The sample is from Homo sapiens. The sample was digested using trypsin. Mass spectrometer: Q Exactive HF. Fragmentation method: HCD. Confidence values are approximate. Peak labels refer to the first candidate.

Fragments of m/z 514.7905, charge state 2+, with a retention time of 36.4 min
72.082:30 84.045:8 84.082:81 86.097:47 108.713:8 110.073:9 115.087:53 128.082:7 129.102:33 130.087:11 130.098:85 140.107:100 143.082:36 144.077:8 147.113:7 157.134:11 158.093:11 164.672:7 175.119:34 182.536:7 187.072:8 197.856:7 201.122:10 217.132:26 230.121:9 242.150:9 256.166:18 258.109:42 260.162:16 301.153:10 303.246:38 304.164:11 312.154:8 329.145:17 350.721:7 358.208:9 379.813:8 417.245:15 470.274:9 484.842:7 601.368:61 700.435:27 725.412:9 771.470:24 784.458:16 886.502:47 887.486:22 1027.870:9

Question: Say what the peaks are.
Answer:
175.119	y1+
304.164	y2+
417.245	y3+
601.368	y4+
700.435	y5+
350.721	y5++
771.470	y6+
886.502	y7+
143.082	b2+
258.109	b3+
329.145	b4+
725.412	b7+
158.093	y1-NH3+
115.087	a2+
301.153	a4+
187.072	int(AD)
72.082	imm V
84.045	imm E-H2O
86.097	imm L/I

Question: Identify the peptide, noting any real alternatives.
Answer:
1. AADAVK(prop)LER, fairly high, 90%

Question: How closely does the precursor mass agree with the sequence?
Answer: From the calculated m/z, 514.7904, an error of +0.2 ppm follows.

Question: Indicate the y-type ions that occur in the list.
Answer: y1, y2, y3, y4, y5, y6 and y7.

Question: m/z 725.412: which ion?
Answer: For m/z 725.412, the assignment is b7+: the first 7 residues (AADAVKL), charge 1+.